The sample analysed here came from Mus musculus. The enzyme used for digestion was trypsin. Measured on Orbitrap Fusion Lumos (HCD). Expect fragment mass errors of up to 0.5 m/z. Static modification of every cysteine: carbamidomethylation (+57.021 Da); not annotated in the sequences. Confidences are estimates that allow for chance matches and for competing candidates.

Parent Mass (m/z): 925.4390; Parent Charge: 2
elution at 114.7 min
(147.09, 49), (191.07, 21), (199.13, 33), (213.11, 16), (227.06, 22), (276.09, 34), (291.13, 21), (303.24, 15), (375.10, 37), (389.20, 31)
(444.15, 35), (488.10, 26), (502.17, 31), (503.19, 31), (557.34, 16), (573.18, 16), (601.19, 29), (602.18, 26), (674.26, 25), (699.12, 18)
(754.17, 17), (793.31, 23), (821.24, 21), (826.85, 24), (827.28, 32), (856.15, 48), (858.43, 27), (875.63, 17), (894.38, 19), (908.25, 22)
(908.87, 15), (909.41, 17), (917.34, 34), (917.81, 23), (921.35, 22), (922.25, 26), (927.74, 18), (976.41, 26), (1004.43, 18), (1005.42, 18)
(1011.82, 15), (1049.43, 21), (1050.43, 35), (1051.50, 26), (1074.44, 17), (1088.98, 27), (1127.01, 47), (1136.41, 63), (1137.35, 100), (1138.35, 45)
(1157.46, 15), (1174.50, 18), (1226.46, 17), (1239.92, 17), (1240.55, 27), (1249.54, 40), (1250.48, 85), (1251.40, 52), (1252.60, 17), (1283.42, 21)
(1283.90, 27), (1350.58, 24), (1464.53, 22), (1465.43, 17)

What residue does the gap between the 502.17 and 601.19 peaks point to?
The observed gap, 99.02, agrees with the residue mass of valine (V), 99.07.

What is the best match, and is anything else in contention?
LLCDVLSQEECNIEK, probability 99%

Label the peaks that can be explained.
1136.41: y9, 147.09: y1, 1249.54: y10, 276.09: y2, 917.34: p-17^2, 199.13: a2, 389.20: y3, 503.19: y4, 502.17: b4, 601.19: b5, 227.06: b2, 921.35: y7, 1049.43: y8, 573.18: a5

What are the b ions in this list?
b2, b4 and b5.

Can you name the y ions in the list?
y1, y2, y3, y4, y7, y8, y9 and y10.